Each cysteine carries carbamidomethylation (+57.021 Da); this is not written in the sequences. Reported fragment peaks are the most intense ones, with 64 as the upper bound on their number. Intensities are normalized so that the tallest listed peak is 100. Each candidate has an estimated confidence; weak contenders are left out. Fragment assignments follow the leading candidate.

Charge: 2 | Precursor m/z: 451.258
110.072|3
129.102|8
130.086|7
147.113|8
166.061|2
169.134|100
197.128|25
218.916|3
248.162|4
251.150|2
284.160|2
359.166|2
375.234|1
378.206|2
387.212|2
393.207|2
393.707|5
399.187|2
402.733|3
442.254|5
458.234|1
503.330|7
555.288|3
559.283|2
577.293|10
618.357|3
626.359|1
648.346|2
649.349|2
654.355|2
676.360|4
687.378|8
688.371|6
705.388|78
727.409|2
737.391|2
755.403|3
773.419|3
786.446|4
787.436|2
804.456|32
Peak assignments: y1 (147.113) | y2 (248.162) | y4 (503.330) | y5 (618.357) | y6 (705.388) | y7 (804.456) | y7²⁺ (402.733) | b2 (197.128) | b3 (284.160) | b4 (399.187) | b5 (555.288) | b6 (654.355) | b7 (755.403) | b7²⁺ (378.206) | y1-H2O (129.102) | y1-NH3 (130.086) | y6-H2O (687.378) | y7-H2O (786.446) | y7-NH3 (787.436) | b7-H2O (737.391) | a2 (169.134) | a6 (626.359) | a7 (727.409) | p-H2O²⁺ (442.254) | int. SDR (359.166) | int. VSDR (458.234)
Hits:
* PVSDRVTK	confident
Modifications: none; Chemical formula: C38H68N12O13; Monoisotopic mass: 900.5029 Da; Bond coverage: 7 of 7; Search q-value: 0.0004; Protein match: Albumin (ALB, P02768); Precursor neutral mass: 900.501 Da; Stretches of unproven order: none

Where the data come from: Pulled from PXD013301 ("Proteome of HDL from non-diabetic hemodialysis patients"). Taxonomy: Homo sapiens. The sample: material: HDL from plasma; clinical group: hemodialysis, non-diabetic. The protease used was trypsin. The instrument used was Q Exactive.